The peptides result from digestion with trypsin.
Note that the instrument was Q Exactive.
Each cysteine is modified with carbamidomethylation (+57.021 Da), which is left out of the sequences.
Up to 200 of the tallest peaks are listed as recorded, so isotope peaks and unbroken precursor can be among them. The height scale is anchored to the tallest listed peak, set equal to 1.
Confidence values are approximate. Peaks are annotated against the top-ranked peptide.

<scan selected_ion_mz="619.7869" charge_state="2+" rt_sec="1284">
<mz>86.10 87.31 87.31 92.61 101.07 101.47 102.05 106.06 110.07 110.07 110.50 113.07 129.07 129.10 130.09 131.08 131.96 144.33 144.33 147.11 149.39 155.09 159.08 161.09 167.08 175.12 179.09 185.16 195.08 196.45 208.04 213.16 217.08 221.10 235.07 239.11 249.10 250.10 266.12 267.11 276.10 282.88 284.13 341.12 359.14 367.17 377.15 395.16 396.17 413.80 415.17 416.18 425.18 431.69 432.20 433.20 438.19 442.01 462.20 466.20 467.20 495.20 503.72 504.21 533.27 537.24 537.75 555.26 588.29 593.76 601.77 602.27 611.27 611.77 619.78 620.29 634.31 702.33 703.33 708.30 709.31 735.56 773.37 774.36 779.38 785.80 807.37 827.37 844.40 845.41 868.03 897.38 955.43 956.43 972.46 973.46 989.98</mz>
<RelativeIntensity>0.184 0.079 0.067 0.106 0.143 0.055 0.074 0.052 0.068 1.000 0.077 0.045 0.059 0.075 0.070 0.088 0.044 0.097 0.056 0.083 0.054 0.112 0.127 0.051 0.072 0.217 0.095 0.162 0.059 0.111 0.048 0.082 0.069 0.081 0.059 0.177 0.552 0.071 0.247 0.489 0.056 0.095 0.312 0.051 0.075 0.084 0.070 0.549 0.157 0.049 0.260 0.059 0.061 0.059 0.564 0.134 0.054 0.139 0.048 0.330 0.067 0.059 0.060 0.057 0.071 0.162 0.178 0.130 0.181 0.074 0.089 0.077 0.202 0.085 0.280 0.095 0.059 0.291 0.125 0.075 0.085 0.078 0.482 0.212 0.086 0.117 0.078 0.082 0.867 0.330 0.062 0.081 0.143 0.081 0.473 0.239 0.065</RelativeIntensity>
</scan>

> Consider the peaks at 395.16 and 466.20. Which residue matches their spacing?
The gap comes to 71.04. The residue that fits is alanine (A), residue mass 71.04.

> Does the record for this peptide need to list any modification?
Yes, the peptide carries acetylation on the N-terminus.

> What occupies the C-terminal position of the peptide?
The residue is arginine (R).

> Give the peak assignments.
101.07 is Imm-Q, 102.05 is a1, 110.07 is Imm-H, 175.12 is y1, 239.11 is a2, 249.10 is b2-H2O, 250.10 is b2-H2O iso1, 266.12 is HQ internal, 267.11 is b2, 367.17 is a3, 377.15 is b3-H2O, 395.16 is b3, 396.17 is b3 iso1, 415.17 is y3-NH3, 416.18 is y3-NH3 iso1, 432.20 is y3, 433.20 is y3 iso1, 466.20 is b4, 467.20 is b4 iso1, 537.24 is b5, 555.26 is y10++, 588.29 is y5, 611.27 is p-NH3++, 611.77 is p-NH3++ iso1, 619.78 is p++, 620.29 is p++ iso1, 702.33 is y6, 703.33 is y6 iso1, 708.30 is b7, 773.37 is y7, 774.36 is y7 iso1, 779.38 is a8, 807.37 is b8, 844.40 is y8, 845.41 is y8 iso1, 955.43 is y9-NH3, 956.43 is y9-NH3 iso1, 972.46 is y9, 973.46 is y9 iso1

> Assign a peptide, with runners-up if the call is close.
[+42.0106]-SHQAANGVPCR (secure)

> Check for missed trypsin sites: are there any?
There are none.

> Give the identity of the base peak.
m/z: 110.07 | Ion: Imm-H | Description: the immonium ion of histidine

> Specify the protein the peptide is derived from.
alanine transaminase (B6A7X7), residues 25 to 35 (shared; other genes: 1).

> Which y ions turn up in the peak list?
y1, y3, y5, y6, y7, y8, y9 and y10.